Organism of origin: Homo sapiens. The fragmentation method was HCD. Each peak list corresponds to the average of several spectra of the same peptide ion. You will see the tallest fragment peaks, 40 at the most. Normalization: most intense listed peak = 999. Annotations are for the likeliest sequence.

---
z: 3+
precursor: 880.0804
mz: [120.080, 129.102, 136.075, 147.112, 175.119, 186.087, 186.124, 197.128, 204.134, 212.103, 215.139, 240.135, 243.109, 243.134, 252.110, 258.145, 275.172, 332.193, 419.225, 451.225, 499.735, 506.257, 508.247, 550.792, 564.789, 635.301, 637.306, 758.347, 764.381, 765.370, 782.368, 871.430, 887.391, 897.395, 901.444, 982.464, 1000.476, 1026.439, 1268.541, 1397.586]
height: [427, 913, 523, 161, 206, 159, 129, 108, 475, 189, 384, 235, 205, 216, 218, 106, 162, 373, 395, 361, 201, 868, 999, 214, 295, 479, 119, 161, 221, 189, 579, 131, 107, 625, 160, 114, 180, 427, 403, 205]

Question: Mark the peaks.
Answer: [(147.11, "y1 +K"), (204.13, "y2 +G"), (275.17, "y3 +A"), (332.19, "y4 +G"), (419.23, "y5 +S"), (506.26, "y6 +S"), (635.30, "y7 +E"), (782.37, "y8 +F"), (897.40, "y9 +D"), (1026.44, "y10 +E"), (1268.54, "y13 +GGQ"), (1397.59, "y14 +E"), (258.15, "b2 +KE"), (764.38, "b6"), (901.44, "b7 +H"), (451.23, "b7++"), (508.25, "b8++ +N"), (564.79, "b9++ +L"), (871.43, "b15++"), (129.10, "y1-H2O"), (186.12, "y2-H2O"), (240.14, "b2-H2O"), (499.74, "b8-NH3++"), (186.09, "int GQ"), (215.14, "int EI-CO"), (243.11, "int GGQ"), (243.13, "int EI"), (252.11, "int HN"), (120.08, "imm. F"), (136.08, "imm. Y")]

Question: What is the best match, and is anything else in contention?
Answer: KEIETYHNLLEGGQEDFESSGAGK [99%]

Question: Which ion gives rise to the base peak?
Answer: Peak m/z 508.247 -> b8++: the first 8 residues (KEIETYHN), charge 2+.

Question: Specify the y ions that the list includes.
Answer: y1, y2, y3, y4, y5, y6, y7, y8, y9, y10, y13 and y14.

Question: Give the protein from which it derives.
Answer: Keratin, type I cytoskeletal 9 (KRT9, P35527), residues 449 to 472.